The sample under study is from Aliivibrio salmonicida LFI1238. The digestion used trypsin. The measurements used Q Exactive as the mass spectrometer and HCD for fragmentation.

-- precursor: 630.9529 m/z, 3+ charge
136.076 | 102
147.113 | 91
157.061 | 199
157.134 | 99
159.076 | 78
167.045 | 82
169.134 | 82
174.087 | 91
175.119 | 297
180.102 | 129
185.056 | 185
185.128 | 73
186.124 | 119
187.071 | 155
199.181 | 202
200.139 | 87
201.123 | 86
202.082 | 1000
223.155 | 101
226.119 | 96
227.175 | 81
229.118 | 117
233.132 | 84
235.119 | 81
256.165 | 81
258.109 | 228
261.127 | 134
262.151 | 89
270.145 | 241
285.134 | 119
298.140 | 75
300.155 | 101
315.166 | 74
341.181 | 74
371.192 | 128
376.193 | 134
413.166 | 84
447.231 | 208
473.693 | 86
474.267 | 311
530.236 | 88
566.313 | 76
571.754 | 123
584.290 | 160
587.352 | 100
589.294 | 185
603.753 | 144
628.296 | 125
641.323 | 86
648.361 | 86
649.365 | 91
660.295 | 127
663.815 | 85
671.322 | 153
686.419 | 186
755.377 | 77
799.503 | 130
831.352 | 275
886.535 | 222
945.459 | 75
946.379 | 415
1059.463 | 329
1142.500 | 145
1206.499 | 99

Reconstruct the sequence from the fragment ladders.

The precursor sits at m/z 630.9529 with charge 3+, so the neutral mass is 1889.837 Da.

y ions in order from the C-terminus, measured from water plus a proton (19.018):
y1 175.119: +156.101 = R
y2 262.151: +87.032 = S
y3 376.193: +114.042 = N
y4 447.231: +71.038 = A
y5 584.290: +137.059 = H
y6 671.322: +87.032 = S
y7 831.352: +160.030 = C(+57.02)
y8 946.379: +115.027 = D
y9 1059.463: +113.084 = L/I
y10 1206.499: +147.036 = M(+15.99)
Mass difference, last y ion to MH+: 684.35 = a gap of unknown composition

b series from the N-terminal end, starting value H+ (1.007):
b2 202.082: +201.075 = a gap that may be N + S (this step gives no order)
b3 315.166: +113.084 = L/I

b 315.166 plus y 1206.499 differs from the neutral mass plus two protons by 370.19 = a gap of unknown composition

These steps get as far as [gap 201.075]L[gap 370.19]M(ox)LDC(cam)SHANSR, leaving the gaps open. Each L may be isoleucine.

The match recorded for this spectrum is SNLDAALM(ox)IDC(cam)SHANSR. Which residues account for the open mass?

The gap of 201.075 is SN, calculated 201.075.
The gap of 370.19 is DAAL, calculated 370.185.
Its calculated mass is 1889.836 Da, and the precursor gives 1889.837.

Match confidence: 0.99
What each peak is:
202.082: b2
946.379: y8
1059.463: y9
175.119: y1
831.352: y7
258.109: int DAA
447.231: y4
185.056: b2-NH3
584.290: y5
187.071: int DA
671.322: y6
1142.500: y10-CH4SO
603.753: y10++
376.193: y3
261.127: int LM(ox)
371.192: int LDAA
660.295: y11++
628.296: y11-CH4SO++
571.754: y10-CH4SO++
229.118: int LD
300.155: int LDA
157.134: int AL-CO
1206.499: y10
174.087: a2
262.151: y2
530.236: y9++
473.693: y8++
201.123: int LD-CO
233.132: int LM(ox)-CO
413.166: b4-NH3
256.165: int AAL
159.076: int DA-CO
298.140: b3-NH3
315.166: b3
185.128: int AL